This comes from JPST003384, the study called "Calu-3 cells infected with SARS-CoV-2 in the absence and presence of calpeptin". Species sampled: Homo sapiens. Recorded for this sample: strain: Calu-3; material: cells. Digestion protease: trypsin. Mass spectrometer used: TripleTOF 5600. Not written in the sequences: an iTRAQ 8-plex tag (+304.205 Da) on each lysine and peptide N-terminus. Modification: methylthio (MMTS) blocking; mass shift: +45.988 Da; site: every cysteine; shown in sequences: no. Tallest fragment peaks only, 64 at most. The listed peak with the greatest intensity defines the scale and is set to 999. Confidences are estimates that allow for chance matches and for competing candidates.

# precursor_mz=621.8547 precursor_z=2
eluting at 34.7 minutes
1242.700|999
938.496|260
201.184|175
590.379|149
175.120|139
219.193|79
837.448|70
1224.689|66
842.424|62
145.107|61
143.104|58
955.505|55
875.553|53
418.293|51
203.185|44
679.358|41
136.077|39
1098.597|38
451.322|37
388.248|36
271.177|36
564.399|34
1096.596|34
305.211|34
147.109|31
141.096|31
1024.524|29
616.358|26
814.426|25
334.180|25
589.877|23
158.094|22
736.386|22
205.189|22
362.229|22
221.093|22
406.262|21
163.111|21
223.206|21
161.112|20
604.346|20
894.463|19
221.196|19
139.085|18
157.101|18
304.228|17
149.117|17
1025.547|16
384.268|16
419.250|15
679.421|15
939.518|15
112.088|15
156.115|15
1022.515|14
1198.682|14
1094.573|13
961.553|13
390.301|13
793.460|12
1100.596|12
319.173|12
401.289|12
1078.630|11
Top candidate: TTDGYLLR - near certain, 99%
Modifications: only the fixed ones | Formula: C48[13C]7H91N14[15N]O17 | Monoisotopic mass: 1241.6923 Da | Mass error: +2.1 ppm | Matched intensity: 47% | Backbone bonds with an ion: 5 of 7 | Protein: Small ribosomal subunit protein eS1 (RPS3A, P61247) | Residues: 129-136 | Taxon: Homo sapiens
Assignments: 1242.700 precursor, 175.120 y1, 837.448 y7, 842.424 b5, 955.505 b6, 679.358 b4, 136.077 Imm-Y, 271.177 y2-NH3, 305.211 cleaved tag, 814.426 a5, 158.094 y1-NH3, 406.262 b1, 604.346 y5-NH3, 112.088 Imm-R-NH3, 401.289 y3